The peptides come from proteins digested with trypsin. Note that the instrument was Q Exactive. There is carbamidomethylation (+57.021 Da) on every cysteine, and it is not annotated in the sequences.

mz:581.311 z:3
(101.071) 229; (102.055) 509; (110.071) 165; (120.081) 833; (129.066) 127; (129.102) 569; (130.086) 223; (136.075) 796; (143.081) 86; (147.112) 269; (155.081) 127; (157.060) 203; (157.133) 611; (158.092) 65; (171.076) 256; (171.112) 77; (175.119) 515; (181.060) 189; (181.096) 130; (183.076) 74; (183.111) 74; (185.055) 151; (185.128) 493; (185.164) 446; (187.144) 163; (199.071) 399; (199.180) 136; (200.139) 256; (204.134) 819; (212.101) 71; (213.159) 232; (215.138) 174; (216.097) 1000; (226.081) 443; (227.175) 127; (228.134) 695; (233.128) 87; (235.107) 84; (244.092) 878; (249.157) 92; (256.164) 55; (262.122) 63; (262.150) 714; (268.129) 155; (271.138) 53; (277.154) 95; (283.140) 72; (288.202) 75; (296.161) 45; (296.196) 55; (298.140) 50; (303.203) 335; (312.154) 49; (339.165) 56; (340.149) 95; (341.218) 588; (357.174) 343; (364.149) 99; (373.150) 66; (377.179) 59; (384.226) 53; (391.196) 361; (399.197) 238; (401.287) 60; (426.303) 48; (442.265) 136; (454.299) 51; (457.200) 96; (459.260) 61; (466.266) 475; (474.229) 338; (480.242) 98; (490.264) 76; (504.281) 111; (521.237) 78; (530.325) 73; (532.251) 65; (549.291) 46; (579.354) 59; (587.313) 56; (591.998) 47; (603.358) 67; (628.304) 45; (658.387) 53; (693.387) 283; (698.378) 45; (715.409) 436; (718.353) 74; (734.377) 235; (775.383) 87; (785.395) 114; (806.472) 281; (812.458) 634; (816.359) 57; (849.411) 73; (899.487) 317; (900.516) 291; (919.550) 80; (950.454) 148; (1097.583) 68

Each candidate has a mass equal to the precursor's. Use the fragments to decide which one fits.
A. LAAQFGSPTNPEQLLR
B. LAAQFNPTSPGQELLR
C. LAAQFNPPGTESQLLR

Selected: B, LAAQFNPTSPGQELLR. b and y ions matched to peaks: 7 for A, 13 for B and 8 for C.

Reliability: 99%
Fragment assignments:
- imm(Q), 101.071
- imm(E), 102.055
- imm(F), 120.081
- a2, 157.133
- y1-NH3, 158.092
- y1, 175.119
- b2, 185.128
- b3, 256.164
- internal AAQ, 271.138
- internal PGQ, 283.140
- y2, 288.202
- b4, 384.226
- y3, 401.287
- y4, 530.325
- y10++, 549.291
- b6-NH3, 628.304
- y5, 658.387
- y6-NH3, 698.378
- y6, 715.409
- y7, 812.458
- y8, 899.487
- y10, 1097.583
Probable co-eluting peptide: VLTDFIPDSR/2 at m/z 581.81, with b2 213.159, y2 262.150, y3 377.179, y4 474.229, y5 587.313, y6 734.377, y7 849.411, y8 950.454